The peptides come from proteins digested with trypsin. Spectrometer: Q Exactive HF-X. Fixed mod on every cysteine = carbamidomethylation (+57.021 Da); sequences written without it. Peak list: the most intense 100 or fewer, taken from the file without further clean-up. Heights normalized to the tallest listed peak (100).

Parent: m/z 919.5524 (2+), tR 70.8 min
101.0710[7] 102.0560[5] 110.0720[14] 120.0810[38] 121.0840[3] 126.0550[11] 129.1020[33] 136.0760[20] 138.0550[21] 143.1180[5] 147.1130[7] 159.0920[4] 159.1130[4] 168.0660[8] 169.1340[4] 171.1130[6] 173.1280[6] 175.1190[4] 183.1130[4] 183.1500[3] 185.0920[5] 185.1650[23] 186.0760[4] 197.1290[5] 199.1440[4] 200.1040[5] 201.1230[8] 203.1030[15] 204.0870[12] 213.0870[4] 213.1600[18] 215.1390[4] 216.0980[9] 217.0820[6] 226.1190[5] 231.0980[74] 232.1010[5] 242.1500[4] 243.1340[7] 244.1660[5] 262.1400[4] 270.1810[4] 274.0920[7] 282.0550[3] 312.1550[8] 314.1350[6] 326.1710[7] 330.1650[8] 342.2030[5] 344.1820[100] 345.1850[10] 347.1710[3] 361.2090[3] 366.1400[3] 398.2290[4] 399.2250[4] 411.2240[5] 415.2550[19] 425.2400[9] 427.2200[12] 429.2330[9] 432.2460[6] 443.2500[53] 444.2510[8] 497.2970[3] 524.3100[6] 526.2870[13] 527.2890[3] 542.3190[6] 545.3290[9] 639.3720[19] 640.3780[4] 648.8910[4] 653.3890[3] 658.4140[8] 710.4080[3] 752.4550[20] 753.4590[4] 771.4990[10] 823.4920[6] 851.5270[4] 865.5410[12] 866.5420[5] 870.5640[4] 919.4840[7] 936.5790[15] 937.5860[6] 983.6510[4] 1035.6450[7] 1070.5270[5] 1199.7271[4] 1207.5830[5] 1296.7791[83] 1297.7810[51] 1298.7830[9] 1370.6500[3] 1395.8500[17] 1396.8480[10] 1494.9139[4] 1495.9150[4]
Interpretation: TELVVPSELVLLLAVDK (0.99)
Modified residues: none | Monoisotopic mass: 1837.0812 Da | Explained intensity: 70% | Bond coverage: 14 of 16
Peak annotations: 344.1820 b3 | 1296.7791 y12 | 231.0980 b2 | 443.2500 b4 | 1297.7810 y12 13C | 129.1020 y1-H2O | 185.1650 internal LV-CO | 415.2550 a4 | 639.3720 b6 | 213.1600 internal LV | 1395.8500 y13 | 203.1030 a2 | 526.2870 internal PSELV | 427.2200 internal PSEL | 345.1850 b3 13C | 1396.8480 y13 13C | 771.4990 y7 | 1298.7830 y12 13C2 | 429.2330 internal SELV | 545.3290 y5 | 425.2400 b4-H2O | 330.1650 internal SEL | 444.2510 b4 13C | 312.1550 internal SEL-H2O | 658.4140 y6 | 147.1130 y1 | 326.1710 b3-H2O | 243.1340 internal EL | 542.3190 b5 | 217.0820 internal SE | 432.2460 y4 | 314.1350 internal PSE | 524.3100 b5-H2O | 171.1130 internal AV | 102.0560 Imm-E | 143.1180 internal AV-CO | 197.1290 internal VP | 232.1010 b2 13C | 185.0920 internal PS | 342.2030 internal ELV | 870.5640 y8 | 648.8910 y12^2 | 399.2250 internal LAVD | 1495.9150 y14 13C | 262.1400 y2 | 213.0870 b2-H2O | 169.1340 internal VP-CO | 215.1390 internal EL-CO | 1199.7271 y11 | 640.3780 b6 13C | 1494.9139 y14 | 199.1440 internal VV | 983.6510 y9 | 527.2890 internal PSELV 13C | 361.2090 y3